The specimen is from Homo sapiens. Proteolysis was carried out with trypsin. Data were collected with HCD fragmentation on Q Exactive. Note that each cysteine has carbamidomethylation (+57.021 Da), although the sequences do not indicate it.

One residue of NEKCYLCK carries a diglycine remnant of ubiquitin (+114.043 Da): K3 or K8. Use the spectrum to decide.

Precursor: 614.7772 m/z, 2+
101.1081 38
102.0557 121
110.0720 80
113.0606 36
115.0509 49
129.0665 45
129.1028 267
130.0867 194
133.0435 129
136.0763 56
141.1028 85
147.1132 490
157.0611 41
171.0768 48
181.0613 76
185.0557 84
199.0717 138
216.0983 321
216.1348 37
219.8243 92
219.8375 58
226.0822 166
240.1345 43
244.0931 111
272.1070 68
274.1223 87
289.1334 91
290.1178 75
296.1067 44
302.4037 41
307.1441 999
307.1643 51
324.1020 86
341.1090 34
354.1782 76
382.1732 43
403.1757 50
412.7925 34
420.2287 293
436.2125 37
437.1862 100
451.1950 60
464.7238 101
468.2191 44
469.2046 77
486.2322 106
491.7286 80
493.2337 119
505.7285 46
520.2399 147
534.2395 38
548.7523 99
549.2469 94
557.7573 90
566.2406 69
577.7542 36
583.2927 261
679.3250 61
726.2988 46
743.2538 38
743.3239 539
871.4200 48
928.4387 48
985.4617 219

Looking at y1 at 147.1132, y2 at 307.1441 and y5 at 743.3239, the match is with K3, not with K8. site: K3 | peptide: NEK[GG]CYLCK.

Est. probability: 0.99
Peak annotations: 307.1441 y2; 743.3239 y5; 147.1132 y1; 216.0983 a2; 420.2287 y3; 129.1028 y1-H2O; 583.2927 y4; 985.4617 y6; 130.0867 y1-NH3; 226.0822 b2-H2O; 133.0435 imm C(cam); 102.0557 imm E; 493.2337 y6²⁺; 244.0931 b2; 486.2322 b3; 437.1862 int. CYL; 548.7523 y7-H2O²⁺; 549.2469 y7-NH3²⁺; 289.1334 y2-H2O; 557.7573 y7²⁺; 274.1223 int. LC; 324.1020 int. CY; 469.2046 b3-NH3; 290.1178 y2-NH3; 566.2406 int. K[GG]CY; 679.3250 int. K[GG]CYL; 136.0763 imm Y; 403.1757 int. K[GG]C; 726.2988 y5-NH3; 468.2191 b3-H2O; 296.1067 int. CY-CO; 101.1081 imm K